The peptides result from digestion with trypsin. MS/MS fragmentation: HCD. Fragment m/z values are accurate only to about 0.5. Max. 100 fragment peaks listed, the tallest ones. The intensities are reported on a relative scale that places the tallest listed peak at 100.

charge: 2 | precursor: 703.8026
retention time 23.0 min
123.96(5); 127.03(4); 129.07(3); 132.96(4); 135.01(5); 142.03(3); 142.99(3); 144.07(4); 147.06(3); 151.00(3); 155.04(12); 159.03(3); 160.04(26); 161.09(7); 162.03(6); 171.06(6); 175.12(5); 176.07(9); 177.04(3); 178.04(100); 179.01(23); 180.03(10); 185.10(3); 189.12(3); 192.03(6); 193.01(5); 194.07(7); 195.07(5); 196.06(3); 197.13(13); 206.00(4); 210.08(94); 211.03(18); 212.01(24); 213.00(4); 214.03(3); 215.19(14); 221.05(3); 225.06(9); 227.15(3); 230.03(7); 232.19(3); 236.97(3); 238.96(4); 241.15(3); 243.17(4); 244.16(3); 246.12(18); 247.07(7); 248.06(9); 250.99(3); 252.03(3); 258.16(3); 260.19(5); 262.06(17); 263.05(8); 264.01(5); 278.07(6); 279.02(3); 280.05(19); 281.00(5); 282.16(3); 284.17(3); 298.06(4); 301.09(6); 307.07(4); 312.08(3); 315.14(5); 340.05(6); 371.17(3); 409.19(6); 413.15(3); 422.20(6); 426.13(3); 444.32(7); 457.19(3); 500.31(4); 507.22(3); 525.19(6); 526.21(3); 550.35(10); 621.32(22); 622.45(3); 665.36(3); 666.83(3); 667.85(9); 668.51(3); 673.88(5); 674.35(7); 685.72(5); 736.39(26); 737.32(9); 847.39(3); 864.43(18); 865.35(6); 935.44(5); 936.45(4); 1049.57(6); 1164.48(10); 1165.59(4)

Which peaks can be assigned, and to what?
175.12 y1
262.06 y2
422.20 y3
550.35 y4
621.32 y5
736.39 y6
864.43 y7
935.44 y8
1049.57 y9
1164.48 y10
243.17 b2
847.39 y7-NH3
225.06 b2-H2O
215.19 a2
444.32 a4
622.45 y5 M+1
737.32 y6 M+1
865.35 y7 M+1
1165.59 y10 M+1

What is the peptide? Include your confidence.
ELDNAQDAQC[Carbamidomethyl]SR (secure, 99%)

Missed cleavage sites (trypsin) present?
Missed sites: 0.

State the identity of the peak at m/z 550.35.
The signal at m/z 550.35 corresponds to y4, namely the last 4 residues (QCSR), charge 1+.

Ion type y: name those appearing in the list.
y1, y2, y3, y4, y5, y6, y7, y8, y9 and y10.